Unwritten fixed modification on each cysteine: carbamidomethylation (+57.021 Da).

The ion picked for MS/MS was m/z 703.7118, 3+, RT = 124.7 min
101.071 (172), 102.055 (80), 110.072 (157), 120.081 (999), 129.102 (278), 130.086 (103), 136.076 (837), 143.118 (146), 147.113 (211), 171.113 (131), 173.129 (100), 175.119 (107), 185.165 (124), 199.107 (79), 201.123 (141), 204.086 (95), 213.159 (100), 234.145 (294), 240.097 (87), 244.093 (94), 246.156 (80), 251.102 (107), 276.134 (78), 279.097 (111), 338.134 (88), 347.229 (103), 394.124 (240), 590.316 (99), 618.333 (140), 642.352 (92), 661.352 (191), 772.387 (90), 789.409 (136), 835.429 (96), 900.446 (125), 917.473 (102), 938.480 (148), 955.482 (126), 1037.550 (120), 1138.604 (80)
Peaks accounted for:
101.071: Q immonium
102.055: E immonium
110.072: H immonium
129.102: y1-H2O
130.086: y1-NH3
143.118: a2
147.113: y1
171.113: b2
234.145: y2
347.229: y3
618.333: y11-NH3++
Candidate sequences: {"LGQAEKTELDAHLENLLSK": "60%"}

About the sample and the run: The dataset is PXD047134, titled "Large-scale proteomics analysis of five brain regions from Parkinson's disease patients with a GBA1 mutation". The sample is from Homo sapiens. The sample: material: brain tissue; clinical group: idiopathic Parkinson's disease. Protease: trypsin. Acquisition details: instrument Q Exactive HF, fragmentation HCD.